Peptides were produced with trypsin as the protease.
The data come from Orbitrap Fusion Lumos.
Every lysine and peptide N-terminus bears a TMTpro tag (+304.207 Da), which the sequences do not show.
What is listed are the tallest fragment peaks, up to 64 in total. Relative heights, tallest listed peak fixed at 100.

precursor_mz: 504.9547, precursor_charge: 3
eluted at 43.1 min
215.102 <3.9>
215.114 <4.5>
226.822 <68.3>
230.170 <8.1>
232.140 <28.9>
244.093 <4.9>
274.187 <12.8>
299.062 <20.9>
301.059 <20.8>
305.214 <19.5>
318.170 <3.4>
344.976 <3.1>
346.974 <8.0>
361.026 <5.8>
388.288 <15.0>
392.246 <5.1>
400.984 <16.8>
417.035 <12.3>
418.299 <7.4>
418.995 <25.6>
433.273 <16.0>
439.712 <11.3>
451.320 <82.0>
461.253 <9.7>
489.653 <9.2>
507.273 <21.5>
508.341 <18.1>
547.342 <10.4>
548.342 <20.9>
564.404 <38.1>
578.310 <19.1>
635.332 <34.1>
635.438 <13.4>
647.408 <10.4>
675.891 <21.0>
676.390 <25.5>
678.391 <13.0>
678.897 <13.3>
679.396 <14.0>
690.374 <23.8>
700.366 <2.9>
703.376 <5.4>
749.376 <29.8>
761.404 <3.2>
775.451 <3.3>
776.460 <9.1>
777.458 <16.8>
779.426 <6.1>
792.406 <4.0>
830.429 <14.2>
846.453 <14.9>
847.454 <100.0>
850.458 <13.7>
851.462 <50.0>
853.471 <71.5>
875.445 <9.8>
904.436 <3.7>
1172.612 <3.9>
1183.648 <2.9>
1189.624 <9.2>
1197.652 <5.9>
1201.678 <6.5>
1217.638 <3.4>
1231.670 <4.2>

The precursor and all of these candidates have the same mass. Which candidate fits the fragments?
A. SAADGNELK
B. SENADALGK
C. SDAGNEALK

It is C, SDAGNEALK.

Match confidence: confident, 99%
Explained peaks: y1 at 451.32, y2 at 564.40, y3 at 635.44, b1 at 392.25, b2 at 507.27, b3 at 578.31, b4 at 635.33, b5 at 749.38, internal DAG at 244.09, whole tag at 305.21